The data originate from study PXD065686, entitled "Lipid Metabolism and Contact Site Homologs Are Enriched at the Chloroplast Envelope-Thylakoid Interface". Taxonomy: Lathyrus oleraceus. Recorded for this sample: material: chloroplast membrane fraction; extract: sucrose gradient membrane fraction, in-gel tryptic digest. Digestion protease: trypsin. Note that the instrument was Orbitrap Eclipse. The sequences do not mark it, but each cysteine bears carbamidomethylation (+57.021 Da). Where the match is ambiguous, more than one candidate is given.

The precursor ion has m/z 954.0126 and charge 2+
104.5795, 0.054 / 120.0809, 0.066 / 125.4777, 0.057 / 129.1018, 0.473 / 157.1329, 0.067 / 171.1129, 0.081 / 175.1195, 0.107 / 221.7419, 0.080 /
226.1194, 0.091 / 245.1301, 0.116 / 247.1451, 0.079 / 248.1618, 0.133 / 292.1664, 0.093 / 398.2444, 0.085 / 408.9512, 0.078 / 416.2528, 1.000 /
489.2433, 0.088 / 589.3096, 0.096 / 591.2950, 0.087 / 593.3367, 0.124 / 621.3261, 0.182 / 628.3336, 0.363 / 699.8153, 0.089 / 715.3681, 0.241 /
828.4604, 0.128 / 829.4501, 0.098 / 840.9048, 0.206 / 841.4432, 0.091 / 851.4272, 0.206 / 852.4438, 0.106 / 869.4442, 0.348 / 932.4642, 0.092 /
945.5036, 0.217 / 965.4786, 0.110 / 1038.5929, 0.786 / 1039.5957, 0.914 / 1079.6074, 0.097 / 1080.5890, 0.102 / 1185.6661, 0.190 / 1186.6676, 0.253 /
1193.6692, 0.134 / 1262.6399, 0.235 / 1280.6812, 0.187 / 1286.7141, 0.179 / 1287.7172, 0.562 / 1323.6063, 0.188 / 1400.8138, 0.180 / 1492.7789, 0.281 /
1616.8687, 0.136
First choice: KYSEITFPILSPDPATK
Conf.: 0.99
Chemical formula: C89H139N19O27
Precursor mass error: +1.0 ppm
Share of listed intensity explained: 61%
Bonds covered: 9 of 16
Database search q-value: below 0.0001
Source protein: Cytochrome f (petA, P00155)
Residues: 157-173
Precursor neutral mass: 1906.011 Da
Stretches of unproven order: K1-Y2, S3-I5, P8-I9, P12-D13, P14-A15, T16-K17
Annotation:
416.2528	y4
1039.5957	y10 isotope
1038.5929	y10
129.1018	y1-H2O
628.3336	y6
869.4442	b7
1186.6676	y11 isotope
715.3681	y7
945.5036	parent-NH3++
851.4272	b7-H2O
1185.6661	y11
621.3261	b5
1286.7141	y12
248.1618	y2
828.4604	y8
593.3367	y11++
245.1301	int FP
292.1664	b2
398.2444	y4-H2O
120.0809	immonium F